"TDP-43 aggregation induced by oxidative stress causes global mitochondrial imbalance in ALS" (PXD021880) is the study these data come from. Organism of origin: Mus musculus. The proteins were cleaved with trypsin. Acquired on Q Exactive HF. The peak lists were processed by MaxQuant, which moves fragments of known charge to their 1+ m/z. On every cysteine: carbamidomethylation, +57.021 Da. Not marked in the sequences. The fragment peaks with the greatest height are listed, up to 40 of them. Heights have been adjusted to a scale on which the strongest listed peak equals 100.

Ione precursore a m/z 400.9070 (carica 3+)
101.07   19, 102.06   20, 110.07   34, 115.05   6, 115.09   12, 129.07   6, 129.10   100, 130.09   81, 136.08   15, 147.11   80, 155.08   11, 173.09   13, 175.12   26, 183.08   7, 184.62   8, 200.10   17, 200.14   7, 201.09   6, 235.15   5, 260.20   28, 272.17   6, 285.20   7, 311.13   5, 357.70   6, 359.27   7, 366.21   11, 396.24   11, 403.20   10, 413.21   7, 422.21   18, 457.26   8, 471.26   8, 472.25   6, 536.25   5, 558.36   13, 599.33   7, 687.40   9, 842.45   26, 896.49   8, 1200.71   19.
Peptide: RKTQEAQVLK [99%]
PTMs: none
Calculated monoisotopic mass: 1199.6986 Da
Explained intensity: 69%
Backbone bonds with an ion: 7 of 9
Residues the ladder does not order: R1-K2, T3-Q4
Annotated peaks: y1 147.11; y2 260.20; y3 359.27; y5 558.36; y6 687.40; b2 285.20; b6 2+ 357.70; b7 842.45; b8 2+ 471.26; y1-H2O 129.10; y1-NH3 130.09; b3-H2O 2+ 184.62; b7-NH3 2+ 413.21; precursor 1200.71; internal-EA-CO 173.09; internal-EA-H2O 183.08; internal-AQ 200.10; internal-EA 201.09; Imm-Q 101.07; Imm-E 102.06